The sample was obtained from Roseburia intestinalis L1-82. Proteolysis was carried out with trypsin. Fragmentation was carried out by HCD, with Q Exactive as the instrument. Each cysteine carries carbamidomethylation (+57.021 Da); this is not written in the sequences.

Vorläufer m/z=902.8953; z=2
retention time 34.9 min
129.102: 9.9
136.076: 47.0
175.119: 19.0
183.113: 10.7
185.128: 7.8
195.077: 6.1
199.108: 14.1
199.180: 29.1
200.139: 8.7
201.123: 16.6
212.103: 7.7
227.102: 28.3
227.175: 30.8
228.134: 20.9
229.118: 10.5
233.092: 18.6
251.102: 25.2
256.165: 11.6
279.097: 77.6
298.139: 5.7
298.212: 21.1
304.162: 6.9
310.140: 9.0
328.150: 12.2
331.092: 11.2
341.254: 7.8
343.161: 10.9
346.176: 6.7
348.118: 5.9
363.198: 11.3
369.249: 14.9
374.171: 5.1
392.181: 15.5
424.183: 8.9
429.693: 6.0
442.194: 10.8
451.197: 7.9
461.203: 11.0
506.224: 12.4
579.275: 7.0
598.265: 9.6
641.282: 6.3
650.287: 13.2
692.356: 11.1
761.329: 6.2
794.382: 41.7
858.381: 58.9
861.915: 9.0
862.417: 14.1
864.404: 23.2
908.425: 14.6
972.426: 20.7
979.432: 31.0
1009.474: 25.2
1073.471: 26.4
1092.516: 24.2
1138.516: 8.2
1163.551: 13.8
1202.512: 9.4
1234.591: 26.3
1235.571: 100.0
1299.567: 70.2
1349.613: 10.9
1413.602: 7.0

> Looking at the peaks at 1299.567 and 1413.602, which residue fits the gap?
A gap of 114.035 fits asparagine (N), residue mass 114.043.

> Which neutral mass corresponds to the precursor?
Subtract 1.00728 from the m/z and multiply the result by 2: 1803.776 Da.

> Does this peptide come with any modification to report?
Yes (oxidation on M12).

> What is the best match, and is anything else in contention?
{"YDLNPETNPYFM[+15.9949]ER": "99%"}

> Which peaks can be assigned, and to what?
175.119 → y1
304.162 → y2
451.197 → y3
598.265 → y4
761.329 → y5
858.381 → y6
972.426 → y7
1073.471 → y8
1202.512 → y9
1299.567 → y10
650.287 → y10++
1413.602 → y11
279.097 → b2
392.181 → b3
506.224 → b4
794.382 → y6-CH4SO
908.425 → y7-CH4SO
1009.474 → y8-CH4SO
1138.516 → y9-CH4SO
1235.571 → y10-CH4SO
641.282 → y10-H2O++
1349.613 → y11-CH4SO
374.171 → b3-H2O
251.102 → a2
310.140 → internal PET-H2O
328.150 → internal PET
343.161 → internal DLN
442.194 → internal NPET
136.076 → imm Y

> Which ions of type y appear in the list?
y1, y2, y3, y4, y5, y6, y7, y8, y9, y10 and y11.

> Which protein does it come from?
4-O-beta-D-mannosyl-D-glucose phosphorylase (ROSINTL182_05475, C7G6G2), residues 55 to 68; number of other genes with the same peptide: 1.